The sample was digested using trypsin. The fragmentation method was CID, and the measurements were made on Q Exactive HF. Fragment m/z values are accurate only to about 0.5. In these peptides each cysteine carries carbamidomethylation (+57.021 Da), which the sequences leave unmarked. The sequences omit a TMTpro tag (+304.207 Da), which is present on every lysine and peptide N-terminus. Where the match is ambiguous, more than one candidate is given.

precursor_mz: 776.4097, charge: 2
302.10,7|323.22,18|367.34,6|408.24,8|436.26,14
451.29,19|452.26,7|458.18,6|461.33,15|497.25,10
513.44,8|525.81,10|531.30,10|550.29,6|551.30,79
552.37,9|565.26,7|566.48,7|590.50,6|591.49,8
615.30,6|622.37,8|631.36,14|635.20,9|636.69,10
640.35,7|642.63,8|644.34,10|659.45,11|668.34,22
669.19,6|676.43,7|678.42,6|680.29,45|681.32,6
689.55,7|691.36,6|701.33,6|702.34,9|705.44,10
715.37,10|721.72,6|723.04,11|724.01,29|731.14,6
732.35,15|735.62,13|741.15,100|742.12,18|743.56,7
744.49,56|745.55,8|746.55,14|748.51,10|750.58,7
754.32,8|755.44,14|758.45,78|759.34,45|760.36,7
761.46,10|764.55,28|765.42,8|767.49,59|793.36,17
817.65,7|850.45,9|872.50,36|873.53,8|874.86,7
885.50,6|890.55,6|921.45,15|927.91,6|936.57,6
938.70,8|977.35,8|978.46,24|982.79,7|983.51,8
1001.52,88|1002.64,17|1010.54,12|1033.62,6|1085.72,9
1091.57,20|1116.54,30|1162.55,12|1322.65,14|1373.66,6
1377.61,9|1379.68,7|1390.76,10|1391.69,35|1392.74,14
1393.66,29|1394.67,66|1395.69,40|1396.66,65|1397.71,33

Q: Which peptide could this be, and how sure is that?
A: MDELGAGIAQSR [99%]

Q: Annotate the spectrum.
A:
1001.52: y10
551.30: b2
767.49: prec-H2O 2+
680.29: b3
759.34: y8
872.50: y9
1116.54: y11
978.46: b7
1091.57: b8
793.36: b4
1002.64: y10 iso1
461.33: y4
921.45: b6
436.26: b1
631.36: y6
1162.55: b9
1377.61: b11
552.37: b2 iso1
702.34: y7
850.45: b5
408.24: a1
873.53: y9 iso1
983.51: y10-H2O
760.36: y8 iso1
681.32: b3 iso1

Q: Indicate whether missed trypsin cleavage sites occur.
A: It has none.

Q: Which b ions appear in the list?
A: b1, b2, b3, b4, b5, b6, b7, b8, b9 and b11.

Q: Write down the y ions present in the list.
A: y4, y6, y7, y8, y9, y10 and y11.